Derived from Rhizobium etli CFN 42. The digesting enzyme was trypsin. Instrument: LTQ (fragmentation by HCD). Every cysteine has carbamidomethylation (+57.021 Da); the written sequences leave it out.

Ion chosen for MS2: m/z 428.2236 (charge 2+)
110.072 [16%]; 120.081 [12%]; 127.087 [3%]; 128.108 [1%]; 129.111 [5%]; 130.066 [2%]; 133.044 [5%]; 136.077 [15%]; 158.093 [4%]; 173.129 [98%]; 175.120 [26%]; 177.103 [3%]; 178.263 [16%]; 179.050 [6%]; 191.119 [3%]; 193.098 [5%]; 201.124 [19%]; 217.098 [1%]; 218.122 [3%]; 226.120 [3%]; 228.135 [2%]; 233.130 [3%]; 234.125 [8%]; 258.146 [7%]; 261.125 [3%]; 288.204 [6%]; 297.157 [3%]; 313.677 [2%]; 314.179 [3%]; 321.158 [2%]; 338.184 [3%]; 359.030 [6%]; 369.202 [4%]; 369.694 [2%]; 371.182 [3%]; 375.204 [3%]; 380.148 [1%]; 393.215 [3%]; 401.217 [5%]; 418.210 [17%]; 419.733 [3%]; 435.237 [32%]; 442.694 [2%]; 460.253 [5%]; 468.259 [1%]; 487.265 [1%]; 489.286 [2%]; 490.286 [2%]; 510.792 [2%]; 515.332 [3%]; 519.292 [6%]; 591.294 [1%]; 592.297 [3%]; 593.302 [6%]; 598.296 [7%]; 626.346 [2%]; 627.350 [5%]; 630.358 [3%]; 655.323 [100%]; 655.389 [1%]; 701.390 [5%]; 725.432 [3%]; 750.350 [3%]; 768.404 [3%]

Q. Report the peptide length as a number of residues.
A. The peptide is 7 residues long.

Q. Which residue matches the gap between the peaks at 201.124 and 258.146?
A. Gap 57.022: glycine (G), residue mass 57.021.

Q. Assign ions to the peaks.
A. imm Y = 136.077, y1-NH3 = 158.093, a2 = 173.129, y1 = 175.120, b2 = 201.124, int YP-CO = 233.130, b3 = 258.146, int YP = 261.125, y2-NH3 = 321.158, y2 = 338.184, y3-NH3 = 418.210, y3 = 435.237, y4 = 598.296, y5 = 655.323, y6 = 768.404

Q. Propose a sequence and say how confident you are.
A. SLGYPYR, 0.99

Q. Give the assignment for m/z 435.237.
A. At m/z 435.237: y3, corresponding to the last 3 residues (PYR), charge 1+.

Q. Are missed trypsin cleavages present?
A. Zero missed sites.